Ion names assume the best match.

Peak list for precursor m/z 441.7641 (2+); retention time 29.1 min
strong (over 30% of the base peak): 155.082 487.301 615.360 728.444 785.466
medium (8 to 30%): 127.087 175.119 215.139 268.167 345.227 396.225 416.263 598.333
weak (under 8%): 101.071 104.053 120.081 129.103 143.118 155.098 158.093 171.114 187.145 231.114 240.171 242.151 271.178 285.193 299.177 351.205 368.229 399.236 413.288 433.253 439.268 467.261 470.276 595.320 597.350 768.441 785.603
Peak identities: y1 +R = 175.119 | y3 +GI = 345.227 | y4 +A = 416.263 | y5 +A = 487.301 | y6 +Q = 615.360 | y7 +L = 728.444 | y8 +G = 785.466 | b2 +PG = 155.082 | b3 +L = 268.167 | b4 +Q = 396.225 | b5 +A = 467.261 | b7 +AG = 595.320 | y1-NH3 = 158.093 | y2-NH3 = 271.178 | y4-NH3 = 399.236 | y5-NH3 = 470.276 | y6-NH3 = 598.333 | y8-NH3 = 768.441 | a2 = 127.087 | a3 = 240.171 | a4 = 368.229 | a5 = 439.268 | p-NH3++ = 433.253 | int GL-CO = 143.118 | int GL = 171.114 | int LQ = 242.151 | imm(Q) = 101.071
Best candidate: PGLQAAGIR (confidence 99%)
Precursor mass error: +6.1 ppm
Intensity explained: 90%
Backbone bonds with an ion: 8 of 8
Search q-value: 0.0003
Observed mass: 881.514 Da

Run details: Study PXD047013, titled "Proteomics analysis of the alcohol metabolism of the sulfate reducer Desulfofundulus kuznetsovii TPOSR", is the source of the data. The sample analysed here came from Desulfofundulus sp. TPOSR. Enzymatic digestion was performed using trypsin. The instrument was Orbitrap Exploris 480, and the fragmentation method was HCD.